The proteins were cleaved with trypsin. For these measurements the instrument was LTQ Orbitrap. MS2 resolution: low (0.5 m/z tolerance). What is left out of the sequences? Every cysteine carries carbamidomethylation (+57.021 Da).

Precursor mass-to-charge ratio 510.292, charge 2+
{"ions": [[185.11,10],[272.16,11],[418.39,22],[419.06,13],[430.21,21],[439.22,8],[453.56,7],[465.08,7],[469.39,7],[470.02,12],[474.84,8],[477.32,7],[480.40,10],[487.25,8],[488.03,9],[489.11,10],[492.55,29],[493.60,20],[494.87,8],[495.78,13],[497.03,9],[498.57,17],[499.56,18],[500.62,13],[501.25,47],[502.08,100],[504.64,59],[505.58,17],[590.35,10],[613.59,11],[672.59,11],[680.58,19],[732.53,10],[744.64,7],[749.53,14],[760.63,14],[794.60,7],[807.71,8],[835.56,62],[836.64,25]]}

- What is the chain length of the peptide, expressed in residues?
  It has 9 residues.

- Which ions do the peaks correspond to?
  430.21 is y4, 272.16 is y5^2 +I, 672.59 is y6 +E, 835.56 is y7 +Y, 418.39 is y7^2, 474.84 is y8^2 +I, 185.11 is b2 +AI, 477.32 is b4 +YE, 590.35 is b5 +I, 501.25 is prec-18^2, 836.64 is y7 M+1

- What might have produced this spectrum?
    AIYEIPSVK, probability 99%

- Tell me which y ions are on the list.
  y4, y5, y6, y7 and y8.

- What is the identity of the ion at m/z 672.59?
  The peak at m/z 672.59 comes from y6, that is, the last 6 residues (EIPSVK), charge 1+.

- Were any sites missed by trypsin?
  Missed cleavages: none.

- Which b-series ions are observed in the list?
  b2, b4 and b5.